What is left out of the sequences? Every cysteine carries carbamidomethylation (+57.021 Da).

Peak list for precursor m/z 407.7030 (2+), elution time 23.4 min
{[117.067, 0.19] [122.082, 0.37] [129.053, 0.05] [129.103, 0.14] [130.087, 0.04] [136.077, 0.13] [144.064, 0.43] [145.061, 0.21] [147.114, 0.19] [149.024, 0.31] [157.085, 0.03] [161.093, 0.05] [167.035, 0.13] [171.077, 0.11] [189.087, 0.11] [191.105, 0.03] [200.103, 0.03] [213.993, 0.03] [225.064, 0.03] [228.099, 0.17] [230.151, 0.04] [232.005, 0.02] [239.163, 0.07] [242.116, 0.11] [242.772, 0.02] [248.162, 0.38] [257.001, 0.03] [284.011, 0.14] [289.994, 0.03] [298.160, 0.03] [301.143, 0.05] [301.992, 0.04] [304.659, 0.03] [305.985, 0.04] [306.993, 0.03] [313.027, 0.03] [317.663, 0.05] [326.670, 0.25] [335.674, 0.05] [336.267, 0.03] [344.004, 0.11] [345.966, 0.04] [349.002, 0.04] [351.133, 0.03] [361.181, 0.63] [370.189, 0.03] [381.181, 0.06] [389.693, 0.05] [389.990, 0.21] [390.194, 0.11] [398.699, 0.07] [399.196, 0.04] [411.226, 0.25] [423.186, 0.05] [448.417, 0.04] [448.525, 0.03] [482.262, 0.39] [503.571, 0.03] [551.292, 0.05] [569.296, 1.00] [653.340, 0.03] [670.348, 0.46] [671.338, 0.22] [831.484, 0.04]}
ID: GSTSAYTK
Estimated probability: 0.99
Modifications: none
Elemental formula: C34H55N9O14
Precursor mass error: +5.6 ppm
Intensity explained: 52%
Cleavages seen: 6 of 7
Protein: Snurportin-1 (SNUPN, O95149)
Location: 137-144
Stretches of unproven order: G1-S2
Ions assigned: y1 147.114; y2 248.162; y3 411.226; y4 482.262; y5 569.296; y6 670.348; y6^2 335.674; b2 145.061; y1-H2O 129.103; y1-NH3 130.087; y2-H2O 230.151; y6-H2O^2 326.670; y7-H2O^2 370.189; b3-H2O 228.099; a2 117.067; parent-H2O^2 398.699; internal ST-CO 161.093; internal ST-H2O 171.077; internal ST 189.087; internal TSAY 423.186; Y immonium 136.077

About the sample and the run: The sample under study is from Homo sapiens. Enzyme: trypsin. Fragmentation technique: HCD.